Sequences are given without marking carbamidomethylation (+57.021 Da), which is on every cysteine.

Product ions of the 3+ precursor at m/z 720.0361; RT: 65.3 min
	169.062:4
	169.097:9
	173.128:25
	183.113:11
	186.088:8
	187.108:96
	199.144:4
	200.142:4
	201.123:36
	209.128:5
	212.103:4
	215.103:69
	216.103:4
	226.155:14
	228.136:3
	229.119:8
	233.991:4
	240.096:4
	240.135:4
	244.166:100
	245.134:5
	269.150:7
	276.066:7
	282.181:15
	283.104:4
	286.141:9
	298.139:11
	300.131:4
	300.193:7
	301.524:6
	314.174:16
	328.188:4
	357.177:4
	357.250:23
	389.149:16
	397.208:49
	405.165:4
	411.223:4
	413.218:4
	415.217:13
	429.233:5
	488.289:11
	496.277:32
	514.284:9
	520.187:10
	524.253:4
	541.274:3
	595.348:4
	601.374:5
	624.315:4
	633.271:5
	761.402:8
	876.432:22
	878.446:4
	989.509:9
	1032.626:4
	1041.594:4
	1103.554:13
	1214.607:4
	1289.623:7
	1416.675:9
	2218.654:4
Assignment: DVVTVVEGAGQNLDCIMLPK
Reliability: 99%
Formula: C92H156N24O31S2 | Calculated mass: 2157.0810 Da | Explained intensity: 85% | Taxon: Streptomyces peucetius
Fragment annotation:
244.17  y2+
357.25  y3+
488.29  y4+
601.37  y5+
761.40  y6+
876.43  y7+
989.51  y8+
1103.55  y9+
215.10  b2+
314.17  b3+
415.22  b4+
514.28  b5+
226.16  y2-H2O+
397.21  b4-H2O+
496.28  b5-H2O+
595.35  b6-H2O+
187.11  a2+
173.13  internal-VT-CO
183.11  internal-VT-H2O
186.09  internal-GQ
199.14  internal-VV
201.12  internal-VT
228.14  internal-NL
229.12  internal-VE
245.13  internal-IM
276.07  internal-DC
282.18  internal-VVT-H2O
286.14  internal-VEG
300.13  internal-GQN
300.19  internal-VVT
328.19  internal-VVE
357.18  internal-VEGA
389.15  internal-LDC
405.17  internal-CIM
429.23  internal-TVVE
520.19  internal-DCIM
216.10  b2+ iso1

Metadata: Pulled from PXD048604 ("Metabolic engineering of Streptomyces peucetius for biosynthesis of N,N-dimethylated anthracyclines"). Taxonomy: Streptomyces peucetius subsp. caesius. Proteolysis: trypsin. The instrument was Q Exactive HF, and the fragmentation method was HCD.